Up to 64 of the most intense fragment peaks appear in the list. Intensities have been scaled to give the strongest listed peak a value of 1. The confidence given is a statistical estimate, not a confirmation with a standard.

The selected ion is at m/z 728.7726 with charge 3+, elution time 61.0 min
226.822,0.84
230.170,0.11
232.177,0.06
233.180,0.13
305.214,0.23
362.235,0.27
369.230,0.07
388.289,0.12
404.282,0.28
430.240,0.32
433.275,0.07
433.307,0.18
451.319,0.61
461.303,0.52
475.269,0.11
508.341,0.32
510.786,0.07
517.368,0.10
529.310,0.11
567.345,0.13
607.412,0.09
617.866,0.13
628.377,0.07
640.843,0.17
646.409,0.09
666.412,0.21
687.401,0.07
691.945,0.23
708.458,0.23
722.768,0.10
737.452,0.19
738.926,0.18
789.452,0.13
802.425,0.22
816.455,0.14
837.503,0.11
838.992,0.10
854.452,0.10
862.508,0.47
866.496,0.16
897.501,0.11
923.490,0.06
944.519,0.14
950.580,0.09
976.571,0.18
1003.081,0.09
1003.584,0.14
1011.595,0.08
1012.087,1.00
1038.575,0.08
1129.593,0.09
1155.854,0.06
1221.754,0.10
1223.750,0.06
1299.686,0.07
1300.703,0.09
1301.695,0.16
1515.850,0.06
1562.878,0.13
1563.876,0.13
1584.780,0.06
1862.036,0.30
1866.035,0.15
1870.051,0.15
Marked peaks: intact tag 305.214 | b1+ 362.235 | a2+ 433.307 | y1+ 451.319 | b2+ 461.303 | y2+ 508.341 | y3+ 607.412 | b6++ 617.866 | b4+ 687.401 | y7++ 691.945 | y4+ 708.458 | precursor-H2O+++ 722.768 | b8++ 738.926 | b9++ 789.452 | b5+ 802.425 | y5+ 837.503 | b10++ 838.992 | y10++ 862.508 | y6+ 950.580
Sequence: (+304.21)-GVPEDK(+304.21)LETVGK(+304.21)
Estimated probability: 0.99
Runners-up: nothing close
Elemental formula: C79[13C]21H169N17[15N]6O29 | Intensity explained: 38% | Cleavages seen: 10 of 11 | From protein: Outer membrane protein A (ompA, Q6MQT0) | Organism: Bdellovibrio bacteriovorus | Measured neutral mass: 2183.296 Da

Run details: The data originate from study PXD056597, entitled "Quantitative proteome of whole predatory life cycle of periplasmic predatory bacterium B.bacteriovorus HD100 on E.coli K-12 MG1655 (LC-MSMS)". The analysed material came from Bdellovibrio bacteriovorus HD100. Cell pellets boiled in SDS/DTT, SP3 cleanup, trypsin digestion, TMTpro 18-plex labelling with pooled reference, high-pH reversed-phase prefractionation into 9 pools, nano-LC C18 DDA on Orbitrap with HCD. Recorded for this sample: strain: HD100 and K-12 MG1655; material: cell pellet; genotype: wild type; medium: Ca/HEPES buffer. Digested with trypsin. Tandem mass spectra were obtained on Orbitrap Fusion Lumos.